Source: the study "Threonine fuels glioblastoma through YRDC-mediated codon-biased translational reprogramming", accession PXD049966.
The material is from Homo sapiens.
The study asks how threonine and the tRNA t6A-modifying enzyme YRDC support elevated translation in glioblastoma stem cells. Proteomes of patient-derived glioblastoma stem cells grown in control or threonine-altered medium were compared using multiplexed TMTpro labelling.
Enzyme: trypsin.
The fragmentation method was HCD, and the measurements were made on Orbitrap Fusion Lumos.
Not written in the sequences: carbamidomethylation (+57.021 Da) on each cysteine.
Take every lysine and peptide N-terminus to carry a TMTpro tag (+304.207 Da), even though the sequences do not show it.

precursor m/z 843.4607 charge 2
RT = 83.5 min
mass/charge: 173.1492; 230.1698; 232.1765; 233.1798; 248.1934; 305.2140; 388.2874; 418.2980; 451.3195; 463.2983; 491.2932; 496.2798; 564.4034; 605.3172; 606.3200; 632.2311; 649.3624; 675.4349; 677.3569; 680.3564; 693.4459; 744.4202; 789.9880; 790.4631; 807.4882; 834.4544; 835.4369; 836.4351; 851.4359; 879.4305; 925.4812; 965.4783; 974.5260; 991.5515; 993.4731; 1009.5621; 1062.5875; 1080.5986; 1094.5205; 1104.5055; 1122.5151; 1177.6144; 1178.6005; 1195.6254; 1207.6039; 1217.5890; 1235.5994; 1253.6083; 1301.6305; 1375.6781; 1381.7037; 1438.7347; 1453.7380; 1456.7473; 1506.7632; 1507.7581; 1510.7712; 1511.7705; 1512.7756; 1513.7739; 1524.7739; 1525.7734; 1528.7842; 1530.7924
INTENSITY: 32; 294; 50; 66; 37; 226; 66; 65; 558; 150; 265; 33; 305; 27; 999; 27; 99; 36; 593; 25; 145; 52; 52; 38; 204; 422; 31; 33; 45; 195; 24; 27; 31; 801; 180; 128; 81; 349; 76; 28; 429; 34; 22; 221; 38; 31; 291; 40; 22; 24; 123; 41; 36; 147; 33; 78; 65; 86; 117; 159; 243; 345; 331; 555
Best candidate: WDAW[+15.9949]NELK (confidence 0.90)
Modified residues: oxidation on W4 | Calculated monoisotopic mass: 1684.9070 Da | Error: -0.1 ppm | Explained intensity: 68%
Marked peaks: 451.32 -> y1+, 564.40 -> y2+, 693.45 -> y3+, 807.49 -> y4+, 1009.56 -> y5+, 1080.60 -> y6+, 1195.63 -> y7+, 491.29 -> b1+, 606.32 -> b2+, 677.36 -> b3+, 879.43 -> b4+, 993.47 -> b5+, 1122.52 -> b6+, 1235.60 -> b7+, 675.43 -> y3-H2O+, 790.46 -> y4-NH3+, 991.55 -> y5-H2O+, 496.28 -> y5-H2O++, 1062.59 -> y6-H2O+, 1177.61 -> y7-H2O+, 1178.60 -> y7-NH3+, 1104.51 -> b6-H2O+, 1217.59 -> b7-H2O+, 463.30 -> a1+, 649.36 -> a3+, 851.44 -> a4+, 965.48 -> a5+, 1094.52 -> a6+, 1207.60 -> a7+, 834.45 -> p-H2O++, 305.21 -> intact tag